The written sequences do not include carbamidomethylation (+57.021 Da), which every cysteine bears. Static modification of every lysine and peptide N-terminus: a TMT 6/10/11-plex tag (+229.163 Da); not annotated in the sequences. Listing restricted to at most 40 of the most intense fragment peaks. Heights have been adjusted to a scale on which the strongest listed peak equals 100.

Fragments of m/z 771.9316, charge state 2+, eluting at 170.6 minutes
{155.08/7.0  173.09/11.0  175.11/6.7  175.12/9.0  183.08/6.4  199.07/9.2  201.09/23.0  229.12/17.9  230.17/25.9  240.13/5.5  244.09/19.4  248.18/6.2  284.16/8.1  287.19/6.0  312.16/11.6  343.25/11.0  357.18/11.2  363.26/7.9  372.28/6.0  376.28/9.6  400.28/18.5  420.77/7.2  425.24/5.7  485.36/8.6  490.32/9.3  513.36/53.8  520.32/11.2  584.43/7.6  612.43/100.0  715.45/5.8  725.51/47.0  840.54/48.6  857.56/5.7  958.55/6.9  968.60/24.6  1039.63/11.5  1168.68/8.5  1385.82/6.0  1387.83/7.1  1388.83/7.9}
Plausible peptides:
  LGLVLDQAEAEGV | confident, 99%
Modified residues: only the fixed ones
Molecular formula: C65[13C]4H116N15[15N]O23
Precursor error: -1.1 ppm
Matched intensity: 75%
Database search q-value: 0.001
Protein match: Calcyphosin (CAPS, Q13938)
Position in protein: 139-151
Organism: Homo sapiens
Observed mass: 1541.849 Da
Explained peaks:
{155.08/7.0 [none]  173.09/11.0 [internal AE-CO]  175.11/6.7 [y2]  175.12/9.0 [none]  183.08/6.4 [internal AE-H2O]  199.07/9.2 [none]  201.09/23.0 [internal AE]  229.12/17.9 [internal LD]  230.17/25.9 [tag ion]  240.13/5.5 [none]  244.09/19.4 [internal DQ]  248.18/6.2 [none]  284.16/8.1 [none]  287.19/6.0 [none]  312.16/11.6 [none]  343.25/11.0 [b1]  357.18/11.2 [y4-H2O]  363.26/7.9 [none]  372.28/6.0 [a2]  376.28/9.6 [none]  400.28/18.5 [b2]  420.77/7.2 [none]  425.24/5.7 [none]  485.36/8.6 [a3]  490.32/9.3 [none]  513.36/53.8 [b3]  520.32/11.2 [none]  584.43/7.6 [a4]  612.43/100.0 [b4]  715.45/5.8 [none]  725.51/47.0 [b5]  840.54/48.6 [b6]  857.56/5.7 [none]  958.55/6.9 [none]  968.60/24.6 [b7]  1039.63/11.5 [b8]  1168.68/8.5 [b9]  1385.82/6.0 [none]  1387.83/7.1 [none]  1388.83/7.9 [none]}

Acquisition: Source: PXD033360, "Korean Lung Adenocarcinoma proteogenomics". Derived from Homo sapiens. Digestion: trypsin. Instrument and fragmentation method: Q Exactive, HCD.